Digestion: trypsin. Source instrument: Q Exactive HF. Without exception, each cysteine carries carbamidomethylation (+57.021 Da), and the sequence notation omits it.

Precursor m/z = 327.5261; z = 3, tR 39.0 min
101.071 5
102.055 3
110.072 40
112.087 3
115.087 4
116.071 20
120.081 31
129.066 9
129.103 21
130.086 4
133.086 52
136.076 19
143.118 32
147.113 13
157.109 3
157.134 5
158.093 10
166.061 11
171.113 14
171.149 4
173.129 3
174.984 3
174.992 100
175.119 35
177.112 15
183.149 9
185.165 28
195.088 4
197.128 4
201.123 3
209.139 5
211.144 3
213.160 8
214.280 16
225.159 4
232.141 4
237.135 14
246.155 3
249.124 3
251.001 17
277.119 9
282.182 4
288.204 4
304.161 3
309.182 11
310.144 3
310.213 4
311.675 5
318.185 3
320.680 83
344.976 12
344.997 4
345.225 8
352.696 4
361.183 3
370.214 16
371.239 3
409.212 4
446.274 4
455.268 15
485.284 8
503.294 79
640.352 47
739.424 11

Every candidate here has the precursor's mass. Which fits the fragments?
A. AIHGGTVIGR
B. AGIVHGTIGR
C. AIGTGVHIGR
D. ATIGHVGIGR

B: AGIVHGTIGR.

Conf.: 0.99
Ions assigned: a2+ at 101.071, imm(H) at 110.072, imm(R-NH3) at 112.087, b2+ at 129.066, GI-CO internal at 143.118, y1-H2O+ at 157.109, y1-NH3+ at 158.093, GI internal at 171.113, y1+ at 175.119, IV-CO internal at 185.165, HG internal at 195.088, VH-CO internal at 209.139, IV internal at 213.160, y2+ at 232.141, VH internal at 237.135, y6-H2O++ at 311.675, y6++ at 320.680, y3+ at 345.225, y7++ at 370.214, y4+ at 446.274, y9++ at 455.268, y5-H2O+ at 485.284, y5+ at 503.294, y6+ at 640.352, y7+ at 739.424